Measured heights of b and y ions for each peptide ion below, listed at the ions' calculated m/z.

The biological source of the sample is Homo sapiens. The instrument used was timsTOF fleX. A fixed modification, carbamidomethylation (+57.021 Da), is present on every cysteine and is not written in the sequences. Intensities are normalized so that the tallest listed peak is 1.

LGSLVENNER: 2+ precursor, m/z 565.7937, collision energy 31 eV
1017.496:1.00 [y9+]
956.468:0.98 [b9+]
960.474:0.90 [y8+]
661.290:0.75 [y5+]
873.442:0.64 [y7+]

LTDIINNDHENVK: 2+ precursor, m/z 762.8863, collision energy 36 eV
969.438:1.00 [y8+]
855.396:0.82 [y7+]
1036.506:0.80 [b9+]
1082.522:0.73 [y9+]
899.447:0.49 [b8+]

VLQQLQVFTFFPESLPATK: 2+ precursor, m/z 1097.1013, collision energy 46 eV
842.462:1.00 [y8+]
1136.599:0.77 [y10+]
989.530:0.72 [y9+]
956.556:0.65 [b8+]
809.488:0.28 [b7+]

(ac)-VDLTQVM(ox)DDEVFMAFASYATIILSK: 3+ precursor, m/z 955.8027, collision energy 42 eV
1075.461:1.00 [b9+]
960.434:0.86 [b8+]
995.577:0.82 [y9+]
1066.614:0.82 [y10+]
908.545:0.73 [y8+]

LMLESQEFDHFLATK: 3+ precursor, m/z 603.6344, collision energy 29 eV
618.306:1.00 [y10++]
831.392:0.85 [b7+]
848.406:0.85 [y14++]
978.504:0.57 [y8+]
781.371:0.53 [b13++]
831.436:0.53 [y7+]
1107.547:0.53 [y9+]

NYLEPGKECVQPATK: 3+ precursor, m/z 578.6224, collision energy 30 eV
1091.483:1.00 [b9+]
931.452:0.58 [b8+]
674.314:0.48 [b6+]
1214.620:0.48 [y11+]
803.408:0.32 [y7+]
932.451:0.17 [y8+]